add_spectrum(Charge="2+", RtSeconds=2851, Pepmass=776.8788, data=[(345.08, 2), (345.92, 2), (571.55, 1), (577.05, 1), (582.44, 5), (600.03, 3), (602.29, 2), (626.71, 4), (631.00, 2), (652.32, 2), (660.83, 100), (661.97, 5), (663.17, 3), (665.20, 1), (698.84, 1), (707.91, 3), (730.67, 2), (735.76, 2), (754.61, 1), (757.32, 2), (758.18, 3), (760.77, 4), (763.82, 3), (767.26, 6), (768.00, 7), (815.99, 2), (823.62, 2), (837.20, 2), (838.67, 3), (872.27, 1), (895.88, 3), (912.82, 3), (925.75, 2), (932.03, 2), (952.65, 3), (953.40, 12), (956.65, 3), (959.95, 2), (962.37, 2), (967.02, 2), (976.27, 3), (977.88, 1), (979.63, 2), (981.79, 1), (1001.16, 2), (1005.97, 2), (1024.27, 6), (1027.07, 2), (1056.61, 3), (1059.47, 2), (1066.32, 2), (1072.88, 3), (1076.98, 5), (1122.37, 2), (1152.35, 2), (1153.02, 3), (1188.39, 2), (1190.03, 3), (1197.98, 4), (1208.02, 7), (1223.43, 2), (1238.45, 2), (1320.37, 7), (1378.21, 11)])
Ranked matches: {"MTPAQAGC(cam)FLMGLR": 0.99}
PTMs: carbamidomethylation on C8 | Monoisotopic mass: 1551.7360 Da | Intensity explained: 51% | Bond coverage: 6 of 13 | Source protein: Anthranilate phosphoribosyltransferase (trpD, B2ULG6) | Location: 231-244 | Neutral mass: 1551.743 Da | Residues the ladder does not order: M1-T2, P3-A4, G7-M11, G12-L13
Peak annotations:
345.08 → y3
600.03 → b6
660.83 → y12²⁺
953.40 → y8
1024.27 → y9
1059.47 → b10-H2O
1152.35 → y10
1320.37 → y12
1378.21 → b13

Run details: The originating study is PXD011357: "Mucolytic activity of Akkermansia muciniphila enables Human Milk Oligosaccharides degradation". Organism: Akkermansia muciniphila ATCC BAA-835. The proteins underwent trypsin digestion. Which instrument and fragmentation? LTQ Orbitrap and CID. Fragments were measured at unit resolution, so match them within 0.5 m/z.